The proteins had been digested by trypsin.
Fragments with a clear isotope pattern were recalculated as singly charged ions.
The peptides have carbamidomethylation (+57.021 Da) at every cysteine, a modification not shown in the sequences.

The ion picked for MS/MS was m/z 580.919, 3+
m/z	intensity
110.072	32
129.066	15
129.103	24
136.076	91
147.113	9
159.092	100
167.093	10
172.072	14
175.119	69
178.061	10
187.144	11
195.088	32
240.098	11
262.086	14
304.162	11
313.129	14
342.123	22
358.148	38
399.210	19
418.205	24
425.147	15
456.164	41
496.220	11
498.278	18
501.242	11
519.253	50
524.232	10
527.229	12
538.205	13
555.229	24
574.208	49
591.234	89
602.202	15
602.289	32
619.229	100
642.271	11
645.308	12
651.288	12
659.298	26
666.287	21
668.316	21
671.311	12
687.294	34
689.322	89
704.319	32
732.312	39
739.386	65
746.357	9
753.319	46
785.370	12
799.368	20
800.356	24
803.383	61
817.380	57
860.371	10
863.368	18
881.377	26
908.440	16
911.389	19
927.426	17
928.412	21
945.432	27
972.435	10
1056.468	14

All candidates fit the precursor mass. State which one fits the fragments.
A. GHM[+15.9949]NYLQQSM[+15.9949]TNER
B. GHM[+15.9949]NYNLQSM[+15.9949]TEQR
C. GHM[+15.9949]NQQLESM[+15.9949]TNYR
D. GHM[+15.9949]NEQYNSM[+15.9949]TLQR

Option A. Matched fragment ions of the b and y series: 13 for A, 5 for B, 4 for C and 4 for D.

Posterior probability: 0.99
Marked peaks: 619.229 [b5]; 136.076 [imm Y]; 689.322 [y6-64]; 591.234 [a5]; 175.119 [y1]; 817.380 [y7-64]; 519.253 [y4]; 753.319 [y6]; 456.164 [b4]; 732.312 [b6]; 358.148 [b6-17^2]; 110.072 [imm H]; 195.088 [b2]; 704.319 [a6]; 602.289 [y5-64]; 945.432 [y8-64]; 881.377 [y7]; 555.229 [b5-64]; 418.205 [y3]; 342.123 [b3]; 668.316 [b6-64]; 666.287 [y5]; 863.368 [y7-18]; 602.202 [b5-17]; 425.147 [internal-M[+15.9949]NY]; 496.220 [y8-18^2]; 304.162 [y2]; 501.242 [y4-18]; 167.093 [a2]; 860.371 [b7]